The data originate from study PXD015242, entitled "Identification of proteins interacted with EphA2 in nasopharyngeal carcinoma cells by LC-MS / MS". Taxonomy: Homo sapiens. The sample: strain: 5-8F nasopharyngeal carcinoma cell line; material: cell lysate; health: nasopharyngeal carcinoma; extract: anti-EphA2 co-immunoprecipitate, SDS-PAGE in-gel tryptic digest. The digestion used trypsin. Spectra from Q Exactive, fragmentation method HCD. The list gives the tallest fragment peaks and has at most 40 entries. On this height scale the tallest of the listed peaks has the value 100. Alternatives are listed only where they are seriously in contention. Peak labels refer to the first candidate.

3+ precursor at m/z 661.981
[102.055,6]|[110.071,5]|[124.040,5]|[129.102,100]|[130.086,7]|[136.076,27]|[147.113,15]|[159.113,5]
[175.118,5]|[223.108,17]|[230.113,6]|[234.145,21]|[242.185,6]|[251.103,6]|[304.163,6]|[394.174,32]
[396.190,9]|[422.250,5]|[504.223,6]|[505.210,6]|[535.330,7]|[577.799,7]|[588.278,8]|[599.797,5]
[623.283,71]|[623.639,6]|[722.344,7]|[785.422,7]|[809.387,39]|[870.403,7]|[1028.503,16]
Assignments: y1+ +K = 147.113, y2+ +S = 234.145, y3+ +C(cam) = 394.174, y5+ +TQ = 623.283, y6+ +V = 722.344, y7+ +S = 809.387, b4+ = 422.250, b5+ +L = 535.330, b7+ +SY = 785.422, b10+ +EGG = 1028.503, b11++ +M(ox) = 588.278, y1-H2O+ = 129.102, y1-NH3+ = 130.086, y4-H2O+ = 504.223, y4-NH3+ = 505.210, y7-H2O++ = 396.190, int SY-CO = 223.108, int TQ = 230.113, int SY = 251.103, imm(E) = 102.055, imm(H) = 110.071, imm(Y) = 136.076
Proposed sequence: KGHVLSYEGGM(ox)SVTQC(cam)SK [0.99]
Modifications: oxidation on M11 and carbamidomethylation on C16
Calculated mass: 1982.9190 Da
Explained intensity: 89%
Cleavages seen: 10 of 17
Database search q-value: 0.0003
Protein: Nuclear receptor corepressor 2 (NCOR2, Q9Y618)
Location: 1274-1291
Neutral mass: 1982.921 Da